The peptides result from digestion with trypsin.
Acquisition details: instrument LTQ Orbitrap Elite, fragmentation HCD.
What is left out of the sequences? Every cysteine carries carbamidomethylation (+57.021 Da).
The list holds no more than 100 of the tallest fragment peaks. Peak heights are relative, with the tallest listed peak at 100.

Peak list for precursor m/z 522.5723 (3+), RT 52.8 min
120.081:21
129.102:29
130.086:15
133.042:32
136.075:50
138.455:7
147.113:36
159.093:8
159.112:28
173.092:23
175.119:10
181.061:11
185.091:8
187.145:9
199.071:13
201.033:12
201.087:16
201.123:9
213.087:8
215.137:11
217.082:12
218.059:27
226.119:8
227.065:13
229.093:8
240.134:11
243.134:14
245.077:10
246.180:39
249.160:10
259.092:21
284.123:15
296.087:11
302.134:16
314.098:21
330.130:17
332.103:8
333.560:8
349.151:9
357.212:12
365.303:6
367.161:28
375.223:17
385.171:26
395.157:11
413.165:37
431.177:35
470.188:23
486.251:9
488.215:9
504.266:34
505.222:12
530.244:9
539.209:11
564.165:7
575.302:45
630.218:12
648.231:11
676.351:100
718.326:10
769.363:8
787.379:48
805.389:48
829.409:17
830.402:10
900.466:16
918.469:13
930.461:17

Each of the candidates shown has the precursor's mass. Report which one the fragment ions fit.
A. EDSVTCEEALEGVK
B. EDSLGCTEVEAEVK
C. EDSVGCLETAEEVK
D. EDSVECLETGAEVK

C, EDSVGCLETAEEVK. Ion matches (b and y): 5 for A, 6 for B, 12 for C and 6 for D.

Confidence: 0.99
Assigned peaks: 129.102 y(1)-18 | 130.086 y(1)-17 | 133.042 immonium C(cam) | 147.113 y(1) | 173.092 internal TA | 201.087 internal AE | 215.137 internal LE-28 | 217.082 a(2) | 218.059 internal GC | 227.065 b(2)-18 | 243.134 internal LE | 245.077 b(2) | 246.180 y(2) | 259.092 internal EE | 284.123 internal DSV-18 | 302.134 internal DSV | 314.098 b(3)-18 | 330.130 internal AEE | 332.103 b(3) | 357.212 y(3)-18 | 375.223 y(3) | 413.165 b(4)-18 | 431.177 b(4) | 470.188 b(5)-18 | 486.251 y(4)-18 | 504.266 y(4) | 575.302 y(5) | 630.218 b(6)-18 | 648.231 b(6) | 676.351 y(6) | 787.379 y(7)-18 | 805.389 y(7) | 900.466 y(8)-18 | 918.469 y(8)